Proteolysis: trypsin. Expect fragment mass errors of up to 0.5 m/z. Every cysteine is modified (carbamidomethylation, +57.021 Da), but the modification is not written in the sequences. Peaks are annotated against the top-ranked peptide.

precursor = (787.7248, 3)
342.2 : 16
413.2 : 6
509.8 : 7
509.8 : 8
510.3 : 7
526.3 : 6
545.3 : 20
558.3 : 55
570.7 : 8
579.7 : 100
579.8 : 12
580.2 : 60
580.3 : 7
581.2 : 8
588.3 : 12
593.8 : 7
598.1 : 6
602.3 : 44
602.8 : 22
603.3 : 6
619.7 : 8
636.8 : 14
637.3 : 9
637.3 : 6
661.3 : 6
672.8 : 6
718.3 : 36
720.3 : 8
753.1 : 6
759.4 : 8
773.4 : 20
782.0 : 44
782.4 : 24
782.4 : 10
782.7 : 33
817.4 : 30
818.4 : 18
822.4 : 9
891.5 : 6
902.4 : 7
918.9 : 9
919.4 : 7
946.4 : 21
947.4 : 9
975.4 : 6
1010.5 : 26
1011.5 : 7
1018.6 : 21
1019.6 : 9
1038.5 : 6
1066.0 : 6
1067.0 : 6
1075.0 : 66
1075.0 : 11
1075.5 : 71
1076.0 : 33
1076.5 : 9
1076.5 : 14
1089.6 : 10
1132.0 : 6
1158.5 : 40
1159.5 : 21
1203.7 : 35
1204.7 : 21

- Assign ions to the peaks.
  y5+ 558.3
y6+ +C 718.3
y7+ +V 817.4
y8+ +E 946.4
y10+ +PD 1158.5
y10++ 579.7
y11++ +N 636.8
y12++ +A 672.8
y16++ 918.9
y17++ +L 975.4
y18++ +A 1010.5
y19++ +E 1075.5
y20++ +L 1132.0
b3+ +VLE 342.2
b4+ +A 413.2
b5+ +L 526.3
b9+ 1018.6
b9++ 509.8
b10+ +A 1089.6
b10++ 545.3
b11+ +N 1203.7
b11++ 602.3
b15++ 822.4
b16++ +C 902.4
y10-H2O++ 570.7
y19-H2O++ 1066.0
b7-H2O+ or b14++ 773.4
p-H2O+++ 782.0
y7+ isotope 818.4
y8+ isotope 947.4
b9+ isotope 1019.6
y10+ isotope 1159.5
b11+ isotope 1204.7

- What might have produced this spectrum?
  {"VLEALQHVQANPDEVCPAGWK": 0.99}

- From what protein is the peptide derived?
  thioredoxin-dependent peroxiredoxin (prx2, W8VVL3), residues 290 to 310.

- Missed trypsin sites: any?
  No.